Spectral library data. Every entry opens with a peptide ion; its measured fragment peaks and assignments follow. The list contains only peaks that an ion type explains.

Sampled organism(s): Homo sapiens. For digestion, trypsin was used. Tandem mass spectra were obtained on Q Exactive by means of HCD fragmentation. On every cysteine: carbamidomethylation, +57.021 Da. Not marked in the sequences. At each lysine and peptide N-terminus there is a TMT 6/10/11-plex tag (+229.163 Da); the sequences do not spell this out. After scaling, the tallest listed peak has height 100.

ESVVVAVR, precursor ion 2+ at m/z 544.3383
644.382 <100> b(4)
175.119 <83> y(1)
230.170 <60> intact tag
743.451 <52> b(5)
814.487 <45> b(6)
729.462 <34> y(7)
359.213 <22> b(1)
446.245 <20> b(2)
158.092 <17> y(1)-NH3
331.218 <15> a(1)
257.161 <15> y(2)-NH3
517.318 <14> a(3)
328.199 <10> y(3)-NH3
171.113 <9> VA internal
616.388 <9> a(4)
143.118 <8> VA-CO internal
274.187 <7> y(2)
345.225 <7> y(3)
535.331 <7> precursor-H2O++
286.176 <7> SVV internal
642.429 <7> y(6)
527.302 <7> b(3)-H2O
444.293 <5> y(4)
427.266 <4> y(4)-NH3
Estimated probability: 99%

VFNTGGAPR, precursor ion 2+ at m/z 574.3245
230.170 <100> intact tag
255.145 <60> y(2)-NH3
805.440 <41> b(6)
819.411 <41> y(8)
329.238 <32> b(1)
301.244 <27> a(1)
175.119 <25> y(1)
876.477 <23> b(7)
848.480 <19> a(7)
272.172 <15> y(2)
120.081 <12> immonium F
590.350 <12> b(3)
158.092 <12> y(1)-NH3
476.306 <11> b(2)
672.343 <10> y(7)
457.251 <9> y(5)
691.397 <9> b(4)
558.300 <8> y(6)
748.419 <7> b(5)
326.182 <5> y(3)-NH3
Estimated probability: 99%

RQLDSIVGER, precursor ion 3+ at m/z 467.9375
230.170 <100> intact tag
371.724 <93> b(4)++
175.119 <83> y(1)
460.251 <64> y(4)
660.366 <61> y(6)
497.303 <44> b(2)-NH3
415.239 <33> b(5)++
725.414 <33> b(4)-NH3
344.156 <30> y(3)-NH3
361.183 <29> y(3)
549.829 <24> b(8)++
173.129 <23> SI-CO internal
158.092 <22> y(1)-NH3
775.397 <20> y(7)
812.450 <18> b(5)-NH3
573.333 <12> y(5)
471.784 <12> b(6)++
386.272 <11> b(1)
187.071 <11> GE internal
521.317 <11> b(7)++
201.124 <10> SI internal
Estimated probability: 99%